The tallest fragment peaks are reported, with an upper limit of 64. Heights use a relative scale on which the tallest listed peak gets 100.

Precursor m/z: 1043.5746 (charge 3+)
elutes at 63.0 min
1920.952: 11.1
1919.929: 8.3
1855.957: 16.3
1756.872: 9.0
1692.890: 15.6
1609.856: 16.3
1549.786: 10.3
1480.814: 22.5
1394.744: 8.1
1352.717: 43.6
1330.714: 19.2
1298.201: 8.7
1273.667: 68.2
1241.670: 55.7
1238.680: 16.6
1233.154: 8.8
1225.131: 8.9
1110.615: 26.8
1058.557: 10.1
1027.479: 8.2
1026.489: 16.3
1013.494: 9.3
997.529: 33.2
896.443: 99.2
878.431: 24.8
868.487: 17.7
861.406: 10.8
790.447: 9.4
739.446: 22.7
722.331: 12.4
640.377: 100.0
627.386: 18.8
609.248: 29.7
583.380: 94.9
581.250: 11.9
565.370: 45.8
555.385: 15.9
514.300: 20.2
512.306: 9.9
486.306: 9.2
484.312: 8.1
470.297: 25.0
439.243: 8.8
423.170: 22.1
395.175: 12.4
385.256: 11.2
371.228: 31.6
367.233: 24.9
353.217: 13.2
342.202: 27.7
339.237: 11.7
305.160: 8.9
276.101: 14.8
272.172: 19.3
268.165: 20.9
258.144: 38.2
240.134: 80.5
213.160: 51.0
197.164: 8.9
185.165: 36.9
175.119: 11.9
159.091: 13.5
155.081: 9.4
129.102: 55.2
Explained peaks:
- y1, 175.119
- y2, 272.172
- y3, 385.256
- y6, 640.377
- y7, 739.446
- y8, 868.487
- y9, 997.529
- y10, 1110.615
- y11, 1238.680
- y12, 1352.717
- y13, 1480.814
- y14, 1609.856
- y21^2, 1225.131
- y22^2, 1273.667
- b2, 213.160
- b3, 342.202
- b4, 470.297
- b5, 583.380
- y15-64, 1692.890
- y16-64, 1855.957
- y22-64^2, 1241.670
- b5-18, 565.370
- a2, 185.165
- a5, 555.385
- int(PG), 155.081
- int(EK-18), 240.134
- int(EK), 258.144
- int(LPG), 268.165
- int(KLP), 339.237
- int(LEK-18), 353.217
- int(PGLV), 367.233
- int(LEK), 371.228
- int(LEKL), 484.312
- int(PGLVF), 514.300
- int(PGLVFL), 627.386
Suggested sequence: VLEKLPGLVFLYM(+15.99)EKNQLEEVPSALPR
Reliability: 99%
Calculated mass: 3127.6991 Da
Intensity explained: 69%
From protein: Prolargin (PRELP, P51888)
Protein's organism: Homo sapiens
Precursor neutral mass: 3127.702 Da
Order taken from the database: V1-L2, G7-M13, P22-A24

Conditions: The sample was sourced from Homo sapiens. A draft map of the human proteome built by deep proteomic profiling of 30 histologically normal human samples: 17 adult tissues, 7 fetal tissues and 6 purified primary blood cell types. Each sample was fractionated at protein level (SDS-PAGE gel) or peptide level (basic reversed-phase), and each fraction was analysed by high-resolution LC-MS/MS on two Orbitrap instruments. Sample conditions: clinical group: histologically normal; time: fetal; material: testis; extract: basic reversed-phase peptide fractionation; method: basic reversed-phase fractionation, LTQ Orbitrap Elite; fraction: 03. Digest: trypsin. Fragment ions were generated by HCD.